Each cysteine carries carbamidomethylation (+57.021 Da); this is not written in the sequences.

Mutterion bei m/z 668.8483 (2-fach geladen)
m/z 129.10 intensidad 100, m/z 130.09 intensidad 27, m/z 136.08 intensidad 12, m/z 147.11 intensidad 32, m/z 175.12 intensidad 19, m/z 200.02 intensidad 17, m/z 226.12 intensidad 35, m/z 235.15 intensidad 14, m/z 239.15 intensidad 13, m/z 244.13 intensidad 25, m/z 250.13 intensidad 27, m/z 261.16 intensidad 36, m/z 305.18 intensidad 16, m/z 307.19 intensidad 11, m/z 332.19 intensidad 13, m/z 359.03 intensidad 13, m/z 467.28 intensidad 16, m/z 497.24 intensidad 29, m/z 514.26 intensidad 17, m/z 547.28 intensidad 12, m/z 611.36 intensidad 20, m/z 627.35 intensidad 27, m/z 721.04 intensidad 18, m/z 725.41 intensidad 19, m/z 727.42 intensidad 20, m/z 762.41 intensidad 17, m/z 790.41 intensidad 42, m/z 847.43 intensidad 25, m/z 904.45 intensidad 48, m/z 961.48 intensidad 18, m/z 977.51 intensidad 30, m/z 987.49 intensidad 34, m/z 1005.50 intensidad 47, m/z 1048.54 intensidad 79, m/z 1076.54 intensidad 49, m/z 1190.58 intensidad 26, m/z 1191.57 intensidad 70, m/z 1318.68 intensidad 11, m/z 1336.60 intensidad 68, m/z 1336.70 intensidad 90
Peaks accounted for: {"147.11": "y1+ +K", "261.16": "y2+ +N", "332.19": "y3+ +A", "547.28": "y6+ +GGT", "514.26": "b4+", "627.35": "b5+ +L", "790.41": "b6+ +Y", "847.43": "b7+ +G", "904.45": "b8+ +G", "1005.50": "b9+ +T", "1076.54": "b10+ +A", "1190.58": "b11+ +N", "129.10": "y1-H2O+", "130.09": "y1-NH3+", "244.13": "y2-NH3+", "239.15": "b2-NH3+", "497.24": "b4-NH3+", "987.49": "b9-H2O+", "762.41": "a6+", "977.51": "a9+", "1048.54": "a10+", "136.08": "immonium Y"}
Assignment: VREELYGGTANK
Probability: 0.99
Modified residues: none | Elemental formula: C57H93N17O20 | Calculated mass: 1335.6783 Da | Cleavages seen: 8 of 11 | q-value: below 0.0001 | Neutral mass: 1335.682 Da | Order taken from the database: V1-E4

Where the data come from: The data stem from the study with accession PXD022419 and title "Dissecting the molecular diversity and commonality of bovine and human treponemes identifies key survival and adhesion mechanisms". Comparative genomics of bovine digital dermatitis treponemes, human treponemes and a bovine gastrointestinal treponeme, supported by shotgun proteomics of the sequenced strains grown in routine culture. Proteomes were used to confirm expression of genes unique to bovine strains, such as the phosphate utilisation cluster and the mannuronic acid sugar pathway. Sample details: organism: Treponema phagedenis; material: cell pellet. The sample was digested using trypsin. What were the spectra measured on? Q Exactive.